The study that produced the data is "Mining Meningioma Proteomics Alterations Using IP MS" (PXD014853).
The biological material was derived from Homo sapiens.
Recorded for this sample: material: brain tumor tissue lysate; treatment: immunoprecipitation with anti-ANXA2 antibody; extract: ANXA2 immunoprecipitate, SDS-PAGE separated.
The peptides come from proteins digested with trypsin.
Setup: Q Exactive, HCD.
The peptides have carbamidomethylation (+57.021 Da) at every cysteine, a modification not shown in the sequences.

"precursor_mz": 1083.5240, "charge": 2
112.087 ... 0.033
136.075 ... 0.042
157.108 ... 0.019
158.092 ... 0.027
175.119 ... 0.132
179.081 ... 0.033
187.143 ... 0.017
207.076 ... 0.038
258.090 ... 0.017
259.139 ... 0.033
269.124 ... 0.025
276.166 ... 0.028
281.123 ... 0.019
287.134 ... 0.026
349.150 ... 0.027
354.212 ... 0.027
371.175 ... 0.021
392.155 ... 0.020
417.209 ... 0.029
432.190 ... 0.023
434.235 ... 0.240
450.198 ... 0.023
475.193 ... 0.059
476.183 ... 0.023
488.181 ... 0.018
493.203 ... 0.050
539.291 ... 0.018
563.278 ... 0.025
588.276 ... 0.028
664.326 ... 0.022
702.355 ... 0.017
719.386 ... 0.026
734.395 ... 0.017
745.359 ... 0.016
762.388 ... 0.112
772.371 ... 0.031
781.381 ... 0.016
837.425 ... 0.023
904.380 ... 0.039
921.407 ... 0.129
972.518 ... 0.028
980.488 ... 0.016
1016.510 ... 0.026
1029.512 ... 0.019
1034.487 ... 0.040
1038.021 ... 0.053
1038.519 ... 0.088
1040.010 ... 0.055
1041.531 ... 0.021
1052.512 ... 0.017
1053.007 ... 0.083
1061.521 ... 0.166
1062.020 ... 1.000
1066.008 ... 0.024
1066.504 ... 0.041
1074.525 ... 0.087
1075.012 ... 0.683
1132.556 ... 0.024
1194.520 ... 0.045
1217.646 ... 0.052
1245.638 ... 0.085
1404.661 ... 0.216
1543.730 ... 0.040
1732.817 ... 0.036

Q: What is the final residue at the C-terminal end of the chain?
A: R, arginine.

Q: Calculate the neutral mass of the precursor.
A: 2165.033 Da. Working: subtract the proton mass 1.00728 from the m/z, then multiply by 2.

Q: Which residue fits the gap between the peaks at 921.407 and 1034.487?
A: The peaks are 113.080 apart, matching leucine or isoleucine (L/I) with residue mass 113.084.

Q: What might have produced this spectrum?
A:
1. [Carbamyl]-YGQTIRPICLPCTEGTTR - 0.90

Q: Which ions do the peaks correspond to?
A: 112.087 imm. R-NH3 | 136.075 imm. Y | 157.108 y1-H2O | 158.092 y1-NH3 | 175.119 y1 | 179.081 a1 | 207.076 b1 | 258.090 internal PC | 259.139 y2-NH3 | 269.124 internal GQT-H2O | 276.166 y2 | 287.134 internal GQT | 371.175 internal PIC | 392.155 b3 | 417.209 y4-NH3 | 434.235 y4 | 475.193 b4-H2O | 488.181 internal PCTE | 493.203 b4 | 563.278 y5 | 588.276 b5-H2O | 664.326 y6 | 734.395 a6 | 745.359 b6-NH3 | 762.388 b6 | 772.371 y13-NH3++ | 837.425 y14++ | 904.380 y8-NH3 | 921.407 y8 | 972.518 b8 | 980.488 y17++ | 1034.487 y9 | 1074.525 prec-H2O++ | 1075.012 prec-NH3++ | 1132.556 b9 | 1194.520 y10 | 1217.646 a10 | 1245.638 b10 | 1404.661 y12 | 1543.730 y13-NH3 | 1732.817 b14

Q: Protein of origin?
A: Complement factor B (CFB, P00751), residues 588 to 605.

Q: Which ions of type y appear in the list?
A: y1, y2, y4, y5, y6, y8, y9, y10, y12, y14 and y17.